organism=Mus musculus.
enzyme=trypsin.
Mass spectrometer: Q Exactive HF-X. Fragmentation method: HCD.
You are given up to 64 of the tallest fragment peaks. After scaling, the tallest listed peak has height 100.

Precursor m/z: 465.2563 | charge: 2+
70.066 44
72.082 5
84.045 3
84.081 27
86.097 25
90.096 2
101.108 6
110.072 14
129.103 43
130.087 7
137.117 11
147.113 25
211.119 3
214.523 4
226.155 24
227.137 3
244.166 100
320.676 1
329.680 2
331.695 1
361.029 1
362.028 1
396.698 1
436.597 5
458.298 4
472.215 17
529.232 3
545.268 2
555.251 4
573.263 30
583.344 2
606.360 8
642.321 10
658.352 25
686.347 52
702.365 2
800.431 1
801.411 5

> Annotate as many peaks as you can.
147.113 is y1 +K | 244.166 is y2 +P | 458.298 is y4 +TL | 702.365 is y6 +ED | 472.215 is b4 | 573.263 is b5 +T | 686.347 is b6 +L | 129.103 is y1-H2O | 130.087 is y1-NH3 | 226.155 is y2-H2O | 227.137 is y2-NH3 | 211.119 is b2-NH3 | 555.251 is b5-H2O | 545.268 is a5 | 658.352 is a6 | 70.066 is immonium P | 84.045 is immonium E-H2O | 84.081 is immonium K-NH3 | 86.097 is immonium L/I | 101.108 is immonium K

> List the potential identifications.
{"AREDTLPK": "99%"}